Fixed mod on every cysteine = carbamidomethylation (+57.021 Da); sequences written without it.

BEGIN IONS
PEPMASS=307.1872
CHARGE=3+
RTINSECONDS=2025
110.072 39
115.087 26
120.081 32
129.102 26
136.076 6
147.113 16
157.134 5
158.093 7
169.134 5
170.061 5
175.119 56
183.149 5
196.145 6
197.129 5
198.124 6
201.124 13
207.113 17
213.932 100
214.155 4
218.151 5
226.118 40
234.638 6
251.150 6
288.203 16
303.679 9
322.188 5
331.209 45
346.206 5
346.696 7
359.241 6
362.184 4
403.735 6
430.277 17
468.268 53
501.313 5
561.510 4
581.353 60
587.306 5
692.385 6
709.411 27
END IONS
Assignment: LPQLHGVR (0.99)
Calculated mass: 918.5399 Da | Error: -0.2 ppm | Backbone bonds with an ion: 6 of 7 | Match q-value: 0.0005
Explained peaks:
  110.07 immonium H
  158.09 y1-NH3
  175.12 y1
  183.15 a2
  198.12 int PQ-CO
  226.12 int PQ
  234.64 y4(2+)
  251.15 int LH
  331.21 y3
  346.70 y6-NH3(2+)
  403.74 y7(2+)
  468.27 y4
  581.35 y5
  692.39 y6-NH3
  709.41 y6

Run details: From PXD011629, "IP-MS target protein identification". Conditions of this sample: material: SDS-PAGE gel band of immunoprecipitate; treatment: immunoprecipitation with monoclonal antibody; extract: antibody pull-down, in-gel digest. The protease here was trypsin. Ions fragmented via HCD.